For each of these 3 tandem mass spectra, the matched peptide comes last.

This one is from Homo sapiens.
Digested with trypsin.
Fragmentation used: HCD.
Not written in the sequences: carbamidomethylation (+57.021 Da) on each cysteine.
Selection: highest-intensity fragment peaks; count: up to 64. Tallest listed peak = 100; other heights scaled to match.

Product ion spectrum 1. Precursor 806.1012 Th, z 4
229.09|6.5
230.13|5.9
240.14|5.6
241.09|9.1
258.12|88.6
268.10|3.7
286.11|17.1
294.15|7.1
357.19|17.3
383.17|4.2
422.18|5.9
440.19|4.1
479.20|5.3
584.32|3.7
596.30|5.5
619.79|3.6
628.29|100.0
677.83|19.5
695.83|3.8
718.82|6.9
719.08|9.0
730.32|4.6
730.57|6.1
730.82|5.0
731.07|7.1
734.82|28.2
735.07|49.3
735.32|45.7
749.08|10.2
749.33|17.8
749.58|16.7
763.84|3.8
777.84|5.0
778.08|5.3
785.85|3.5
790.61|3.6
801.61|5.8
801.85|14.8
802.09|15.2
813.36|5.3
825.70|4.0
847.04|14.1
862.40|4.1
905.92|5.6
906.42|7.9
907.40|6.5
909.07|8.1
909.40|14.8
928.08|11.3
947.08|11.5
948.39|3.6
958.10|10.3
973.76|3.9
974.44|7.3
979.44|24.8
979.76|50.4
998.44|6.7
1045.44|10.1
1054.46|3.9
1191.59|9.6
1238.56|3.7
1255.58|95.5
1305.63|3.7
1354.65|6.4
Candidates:
  GGGGGPGGWTCGLCHSWFPERDEYVAHM(+15.99)K (0.90)
Formula: C140H197N41O42S3
Mass error: +1.7 ppm
Residues the ladder does not order: C11-L13, W17-F18, P19-H27, M28-K29
Ions assigned:
b4: 229.09
b5-H2O: 268.10
b5: 286.11
y2: 294.15
b6: 383.17
b7-H2O: 422.18
b7: 440.19
b8-H2O: 479.20
y11^2+: 695.83
precursor-H2O^4+: 801.61
precursor-NH3^4+: 801.85
precursor-NH3^4+ iso1: 802.09
y19^3+: 813.36
y20^3+: 847.04
y13^2+: 862.40
y14^2+: 905.92
y21^3+: 909.07
y21^3+ iso1: 909.40
y22^3+: 928.08
y23^3+: 947.08
y15^2+: 974.44
y24^3+: 979.44
y24^3+ iso1: 979.76
y25^3+: 998.44
y16-H2O^2+: 1045.44
y16^2+: 1054.46

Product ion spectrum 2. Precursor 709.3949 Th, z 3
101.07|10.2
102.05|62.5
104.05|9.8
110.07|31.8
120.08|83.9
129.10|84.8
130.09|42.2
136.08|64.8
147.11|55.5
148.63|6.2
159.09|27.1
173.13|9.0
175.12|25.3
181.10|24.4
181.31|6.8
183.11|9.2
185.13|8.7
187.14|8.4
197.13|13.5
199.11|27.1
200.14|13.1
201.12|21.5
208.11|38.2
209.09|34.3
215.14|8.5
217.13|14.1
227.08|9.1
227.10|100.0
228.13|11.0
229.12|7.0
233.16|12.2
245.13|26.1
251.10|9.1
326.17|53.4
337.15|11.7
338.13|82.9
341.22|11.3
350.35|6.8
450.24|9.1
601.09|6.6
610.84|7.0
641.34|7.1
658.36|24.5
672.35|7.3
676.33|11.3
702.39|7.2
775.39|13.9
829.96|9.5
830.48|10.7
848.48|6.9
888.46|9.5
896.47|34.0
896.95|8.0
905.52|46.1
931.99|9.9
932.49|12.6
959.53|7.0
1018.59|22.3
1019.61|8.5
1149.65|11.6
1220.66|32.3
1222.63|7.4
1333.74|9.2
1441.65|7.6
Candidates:
  QPELPEVIAMLGFRLDAVK (0.90)
Formula: C97H160N24O27S
Mass error: +1.1 ppm
Residues the ladder does not order: Q1-L4, P5-V7, F13-V18
Ions assigned:
a1: 101.07
imm E: 102.05
imm M: 104.05
imm F: 120.08
y1-H2O: 129.10
y1-NH3: 130.09
y1: 147.11
internal-PE-CO: 199.11
internal-EV-CO: 201.12
b2-H2O: 208.11
b2-NH3: 209.09
internal-ML-CO: 217.13
internal-PE: 227.10
internal-EV: 229.12
internal-ML: 245.13
internal-PEV: 326.17
b3-H2O: 337.15
b3-NH3: 338.13
b4-H2O: 450.24
y11^2+: 610.84
b6-H2O: 676.33
b7-H2O: 775.39
y15^2+: 829.96
y7-H2O: 830.48
y7: 848.48
b8-H2O: 888.46
b16-H2O^2+: 896.47
b16-NH3^2+: 896.95
y8: 905.52
b17-H2O^2+: 931.99
b17-NH3^2+: 932.49
b9-H2O: 959.53
y9: 1018.59
y10: 1149.65
y11: 1220.66
y12: 1333.74

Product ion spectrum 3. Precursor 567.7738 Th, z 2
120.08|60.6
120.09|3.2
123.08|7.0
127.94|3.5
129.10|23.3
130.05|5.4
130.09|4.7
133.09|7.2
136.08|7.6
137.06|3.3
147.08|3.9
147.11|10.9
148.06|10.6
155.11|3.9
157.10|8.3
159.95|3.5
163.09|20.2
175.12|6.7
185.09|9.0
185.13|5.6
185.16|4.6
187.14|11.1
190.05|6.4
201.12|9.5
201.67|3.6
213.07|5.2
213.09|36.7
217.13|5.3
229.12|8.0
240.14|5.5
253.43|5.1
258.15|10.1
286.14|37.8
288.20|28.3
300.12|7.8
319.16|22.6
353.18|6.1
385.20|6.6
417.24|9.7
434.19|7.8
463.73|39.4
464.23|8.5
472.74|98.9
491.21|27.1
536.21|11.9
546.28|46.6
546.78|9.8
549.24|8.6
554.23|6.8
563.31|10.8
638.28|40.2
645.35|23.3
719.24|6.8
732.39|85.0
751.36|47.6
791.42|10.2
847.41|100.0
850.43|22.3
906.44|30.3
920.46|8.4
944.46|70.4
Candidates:
  (+43.01)-FPDSVEELR (0.99)
Formula: C49H75N13O18
Mass error: -2.0 ppm
Residues the ladder does not order: none
Ions assigned:
imm F: 120.08
a1: 163.09
y1: 175.12
internal-PD-CO: 185.09
internal-VE-CO: 201.12
internal-PD: 213.09
internal-VE: 229.12
y2: 288.20
internal-PDS: 300.12
y3: 417.24
y8-H2O^2+: 463.73
y8^2+: 472.74
y4: 546.28
y5: 645.35
y6: 732.39
y7: 847.41
y8: 944.46